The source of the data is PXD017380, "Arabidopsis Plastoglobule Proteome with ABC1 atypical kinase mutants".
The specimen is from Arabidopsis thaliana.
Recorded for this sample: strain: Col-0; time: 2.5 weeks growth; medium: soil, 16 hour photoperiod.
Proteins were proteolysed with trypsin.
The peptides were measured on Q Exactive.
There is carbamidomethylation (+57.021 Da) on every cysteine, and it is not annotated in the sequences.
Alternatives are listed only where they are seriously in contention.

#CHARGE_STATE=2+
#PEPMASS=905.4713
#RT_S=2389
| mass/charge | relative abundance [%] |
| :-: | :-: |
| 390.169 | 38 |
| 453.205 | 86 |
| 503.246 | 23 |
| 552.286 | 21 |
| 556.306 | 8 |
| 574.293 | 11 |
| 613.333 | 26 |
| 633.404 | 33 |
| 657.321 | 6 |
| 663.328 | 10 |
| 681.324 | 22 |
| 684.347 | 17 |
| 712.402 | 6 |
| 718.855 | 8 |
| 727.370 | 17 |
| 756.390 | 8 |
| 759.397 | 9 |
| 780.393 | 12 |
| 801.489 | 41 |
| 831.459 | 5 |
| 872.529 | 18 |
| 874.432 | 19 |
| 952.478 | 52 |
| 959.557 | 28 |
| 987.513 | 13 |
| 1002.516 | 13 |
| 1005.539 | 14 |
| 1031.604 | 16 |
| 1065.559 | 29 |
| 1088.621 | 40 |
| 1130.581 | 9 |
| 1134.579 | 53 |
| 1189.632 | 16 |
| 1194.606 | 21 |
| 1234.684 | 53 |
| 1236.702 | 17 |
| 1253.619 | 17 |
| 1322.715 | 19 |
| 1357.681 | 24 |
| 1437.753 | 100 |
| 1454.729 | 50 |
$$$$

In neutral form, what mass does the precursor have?
1808.928 Da, from (m/z − 1.00728) × 2.

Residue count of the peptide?
Its length is 16 residues.

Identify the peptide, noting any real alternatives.
#1 LLEPYEIATVEVPEAH (prob. 0.99)

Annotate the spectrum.
390.17  internal EPY
453.21  y4+
552.29  y5+
574.29  internal PYEIA
681.32  y6+
718.86  y13-H2O++
727.37  b6-H2O+
780.39  y7+
952.48  y9+
1065.56  y10+
1194.61  y11+
1357.68  y12+
1454.73  y13+

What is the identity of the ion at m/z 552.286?
m/z 552.286: y5+, the last 5 residues (VPEAH), charge 1+.

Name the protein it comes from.
Putative elongation factor TypA-like SVR3, chloroplastic (SVR3, F4K410), residues 473 to 488 (shared; other genes: 2).

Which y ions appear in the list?
y4, y5, y6, y7, y9, y10, y11, y12 and y13.

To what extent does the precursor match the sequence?
Error in ppm: +4.6 (calculated m/z 905.4671).